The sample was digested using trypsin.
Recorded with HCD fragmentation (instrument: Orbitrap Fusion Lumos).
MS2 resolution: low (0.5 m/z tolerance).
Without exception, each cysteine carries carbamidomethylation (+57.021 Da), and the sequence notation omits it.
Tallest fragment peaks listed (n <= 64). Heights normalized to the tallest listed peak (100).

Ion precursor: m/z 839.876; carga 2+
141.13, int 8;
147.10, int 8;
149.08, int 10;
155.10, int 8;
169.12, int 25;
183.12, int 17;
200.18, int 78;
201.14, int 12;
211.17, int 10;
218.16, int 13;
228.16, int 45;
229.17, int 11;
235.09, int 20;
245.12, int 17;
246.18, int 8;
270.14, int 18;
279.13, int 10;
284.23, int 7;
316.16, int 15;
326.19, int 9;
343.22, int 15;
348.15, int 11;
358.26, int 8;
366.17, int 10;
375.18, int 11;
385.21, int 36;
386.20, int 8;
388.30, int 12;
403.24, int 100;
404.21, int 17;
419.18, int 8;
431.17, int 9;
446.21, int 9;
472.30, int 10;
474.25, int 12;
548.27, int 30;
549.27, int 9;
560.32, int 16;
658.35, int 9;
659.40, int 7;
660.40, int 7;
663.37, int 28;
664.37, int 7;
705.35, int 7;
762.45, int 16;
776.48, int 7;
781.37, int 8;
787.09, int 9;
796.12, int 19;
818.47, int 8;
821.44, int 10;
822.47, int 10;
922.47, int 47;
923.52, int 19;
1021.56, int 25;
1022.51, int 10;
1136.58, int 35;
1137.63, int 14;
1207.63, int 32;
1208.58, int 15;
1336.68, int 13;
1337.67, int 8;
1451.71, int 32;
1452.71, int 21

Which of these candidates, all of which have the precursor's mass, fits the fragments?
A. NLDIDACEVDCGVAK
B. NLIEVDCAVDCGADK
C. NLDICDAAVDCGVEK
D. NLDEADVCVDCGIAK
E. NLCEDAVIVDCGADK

Chosen: D (NLDEADVCVDCGIAK). Matched b and y fragment ions: 7 for A, 3 for B, 8 for C, 16 for D and 4 for E.

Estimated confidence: 99%
Assignments: 147.10 y1, 200.18 a2, 211.17 b2-17, 218.16 y2, 228.16 b2, 326.19 b3-17, 343.22 b3, 388.30 y4, 472.30 b4, 548.27 y5, 549.27 y5 M+1, 658.35 b6, 663.37 y6, 664.37 y6 M+1, 762.45 y7, 922.47 y8, 923.52 y8 M+1, 1021.56 y9, 1022.51 y9 M+1, 1136.58 y10, 1137.63 y10 M+1, 1207.63 y11, 1208.58 y11 M+1, 1336.68 y12, 1337.67 y12 M+1, 1451.71 y13, 1452.71 y13 M+1